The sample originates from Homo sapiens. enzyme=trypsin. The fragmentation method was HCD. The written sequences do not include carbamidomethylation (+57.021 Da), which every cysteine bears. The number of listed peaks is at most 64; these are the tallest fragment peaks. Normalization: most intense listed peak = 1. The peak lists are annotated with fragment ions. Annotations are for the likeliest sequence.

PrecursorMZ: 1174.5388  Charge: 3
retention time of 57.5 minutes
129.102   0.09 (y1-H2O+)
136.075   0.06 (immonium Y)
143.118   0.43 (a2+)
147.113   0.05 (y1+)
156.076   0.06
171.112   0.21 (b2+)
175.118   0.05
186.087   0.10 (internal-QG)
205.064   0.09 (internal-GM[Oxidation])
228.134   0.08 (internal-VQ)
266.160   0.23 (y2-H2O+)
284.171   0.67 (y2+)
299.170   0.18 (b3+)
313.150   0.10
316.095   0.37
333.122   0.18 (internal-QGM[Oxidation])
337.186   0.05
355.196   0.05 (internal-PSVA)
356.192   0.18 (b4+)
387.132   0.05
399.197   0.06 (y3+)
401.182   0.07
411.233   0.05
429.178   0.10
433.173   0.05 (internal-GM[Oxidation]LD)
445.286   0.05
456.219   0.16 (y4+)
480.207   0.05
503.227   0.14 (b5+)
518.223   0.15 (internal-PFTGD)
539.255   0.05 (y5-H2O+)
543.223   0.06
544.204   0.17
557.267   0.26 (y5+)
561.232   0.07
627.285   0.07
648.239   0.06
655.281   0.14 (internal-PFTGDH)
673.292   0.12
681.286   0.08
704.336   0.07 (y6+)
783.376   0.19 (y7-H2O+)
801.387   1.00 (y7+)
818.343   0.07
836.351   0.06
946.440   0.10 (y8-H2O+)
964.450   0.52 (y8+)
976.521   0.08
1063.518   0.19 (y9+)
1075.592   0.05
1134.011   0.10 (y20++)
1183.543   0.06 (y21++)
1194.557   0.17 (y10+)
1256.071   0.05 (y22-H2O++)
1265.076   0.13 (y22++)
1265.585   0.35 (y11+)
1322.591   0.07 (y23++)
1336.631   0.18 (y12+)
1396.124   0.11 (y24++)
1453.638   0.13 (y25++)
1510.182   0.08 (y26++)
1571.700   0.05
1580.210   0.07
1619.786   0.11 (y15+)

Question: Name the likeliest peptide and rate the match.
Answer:
* AVQGM[Oxidation]LDFDYVCSRDEPSVAAMVYPFTGDHK	99%

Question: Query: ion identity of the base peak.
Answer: The ion observed at m/z 801.387 is y7+. It represents the last 7 residues (PFTGDHK), charge 1+.

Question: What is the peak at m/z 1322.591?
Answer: Peak m/z 1322.591 -> y23++: the last 23 residues (DYVCSRDEPSVAAMVYPFTGDHK), charge 2+.

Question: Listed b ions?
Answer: b2, b3, b4 and b5.